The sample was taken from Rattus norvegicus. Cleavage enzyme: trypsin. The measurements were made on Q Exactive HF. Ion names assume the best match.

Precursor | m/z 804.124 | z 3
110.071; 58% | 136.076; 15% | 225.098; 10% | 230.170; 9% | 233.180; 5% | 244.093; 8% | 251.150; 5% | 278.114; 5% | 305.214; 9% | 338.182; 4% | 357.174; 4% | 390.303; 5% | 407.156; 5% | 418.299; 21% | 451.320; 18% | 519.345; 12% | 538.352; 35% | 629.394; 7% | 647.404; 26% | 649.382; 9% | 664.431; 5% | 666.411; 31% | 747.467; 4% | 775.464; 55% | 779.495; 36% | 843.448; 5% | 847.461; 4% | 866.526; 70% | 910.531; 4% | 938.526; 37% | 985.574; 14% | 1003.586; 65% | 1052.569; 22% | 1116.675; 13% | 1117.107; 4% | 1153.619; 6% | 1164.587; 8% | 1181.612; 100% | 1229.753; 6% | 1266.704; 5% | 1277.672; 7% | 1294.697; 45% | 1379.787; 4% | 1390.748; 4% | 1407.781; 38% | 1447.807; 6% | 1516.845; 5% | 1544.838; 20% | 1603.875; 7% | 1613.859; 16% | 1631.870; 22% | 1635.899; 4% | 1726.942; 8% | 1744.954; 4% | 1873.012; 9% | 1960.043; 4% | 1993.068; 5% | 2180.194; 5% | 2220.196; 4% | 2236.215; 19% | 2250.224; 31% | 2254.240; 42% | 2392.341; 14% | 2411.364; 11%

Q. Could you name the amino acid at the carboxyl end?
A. It is lysine (K).

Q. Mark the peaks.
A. 1181.612 b7; 866.526 y5; 1003.586 y6; 110.071 imm H; 775.464 b4; 1294.697 b8; 1407.781 b9; 938.526 b5; 779.495 y4; 538.352 y2; 666.411 y3; 647.404 b3; 1052.569 b6; 1631.870 b11; 418.299 b1; 1544.838 b10; 451.320 y1; 1613.859 b11-H2O; 136.076 imm Y; 985.574 y6-H2O; 1116.675 y7; 519.345 b2; 225.098 internal HS; 649.382 y3-NH3; 1873.012 b13; 305.214 whole tag; 1726.942 b12-H2O; 1164.587 b7-NH3; 244.093 internal NE; 1603.875 a11; 1277.672 b8-NH3; 629.394 b3-H2O; 1153.619 a7; 1229.753 y8; 1993.068 y14; 278.114 internal YN; 1516.845 a10; 407.156 internal YNE; 1266.704 a8; 390.303 a1; 251.150 internal LH; 1635.899 y11; 910.531 a5; 1744.954 b12; 338.182 internal LHS; 1390.748 b9-NH3; 1379.787 a9; 747.467 a4; 1960.043 b14

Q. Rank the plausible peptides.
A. [+304.2071]-LTQQYNELLHSLQSK[+304.2071]
Assignment confidence: 99%

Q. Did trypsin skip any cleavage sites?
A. Missed cleavages: none.

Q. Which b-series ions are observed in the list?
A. b1, b2, b3, b4, b5, b6, b7, b8, b9, b10, b11, b12, b13 and b14.